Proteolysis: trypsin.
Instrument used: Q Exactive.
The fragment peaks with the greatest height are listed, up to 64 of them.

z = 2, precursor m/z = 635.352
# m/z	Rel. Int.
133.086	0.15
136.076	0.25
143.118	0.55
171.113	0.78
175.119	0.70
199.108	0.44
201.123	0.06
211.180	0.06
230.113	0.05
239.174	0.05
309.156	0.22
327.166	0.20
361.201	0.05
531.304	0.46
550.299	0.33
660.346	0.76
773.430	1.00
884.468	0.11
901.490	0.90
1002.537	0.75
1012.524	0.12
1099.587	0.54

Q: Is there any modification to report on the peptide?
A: No reportable modification.

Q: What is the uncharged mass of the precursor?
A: 1268.689 Da, which is the difference m/z − 1.00728 multiplied by 2.

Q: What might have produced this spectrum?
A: VAPTQLEAVWR
Confidence: high, 99%

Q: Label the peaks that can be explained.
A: 143.118 = a2 | 171.113 = b2 | 175.119 = y1 | 199.108 = int. PT | 230.113 = int. TQ | 309.156 = int. PTQ-H2O | 327.166 = int. PTQ | 361.201 = y2 | 531.304 = y4 | 550.299 = y9++ | 660.346 = y5 | 773.430 = y6 | 884.468 = y7-NH3 | 901.490 = y7 | 1002.537 = y8 | 1099.587 = y9